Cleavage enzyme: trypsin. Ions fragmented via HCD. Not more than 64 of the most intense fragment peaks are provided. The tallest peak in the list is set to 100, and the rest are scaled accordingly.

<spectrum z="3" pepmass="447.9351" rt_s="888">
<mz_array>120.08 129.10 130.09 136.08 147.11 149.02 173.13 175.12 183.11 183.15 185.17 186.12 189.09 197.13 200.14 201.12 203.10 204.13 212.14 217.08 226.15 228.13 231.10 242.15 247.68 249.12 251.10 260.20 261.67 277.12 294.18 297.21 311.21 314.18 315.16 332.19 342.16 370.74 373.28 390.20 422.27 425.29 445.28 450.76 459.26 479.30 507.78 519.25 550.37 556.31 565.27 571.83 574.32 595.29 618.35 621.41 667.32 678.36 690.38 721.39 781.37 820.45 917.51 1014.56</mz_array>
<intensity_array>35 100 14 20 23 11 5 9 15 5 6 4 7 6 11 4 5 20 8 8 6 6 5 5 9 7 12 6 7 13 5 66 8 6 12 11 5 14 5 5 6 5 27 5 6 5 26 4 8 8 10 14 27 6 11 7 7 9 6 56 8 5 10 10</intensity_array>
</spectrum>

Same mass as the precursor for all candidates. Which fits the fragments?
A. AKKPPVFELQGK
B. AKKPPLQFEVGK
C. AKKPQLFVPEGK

Option A, AKKPPVFELQGK.

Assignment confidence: 0.99
Assigned peaks: 147.11 = y1; 204.13 = y2; 332.19 = y3; 445.28 = y4; 574.32 = y5; 721.39 = y6; 820.45 = y7; 917.51 = y8; 459.26 = y8(2+); 1014.56 = y9; 507.78 = y9(2+); 571.83 = y10(2+); 200.14 = b2; 425.29 = b4; 261.67 = b5(2+); 621.41 = b6; 311.21 = b6(2+); 129.10 = y1-H2O; 130.09 = y1-NH3; 186.12 = y2-H2O; 314.18 = y3-H2O; 315.16 = y3-NH3; 556.31 = y5-H2O; 183.11 = b2-NH3; 197.13 = internal PV; 226.15 = internal KP; 242.15 = internal LQ; 249.12 = internal FE-CO; 277.12 = internal FE; 294.18 = internal PPV; 390.20 = internal FEL; 422.27 = internal KPPV; 120.08 = Imm-F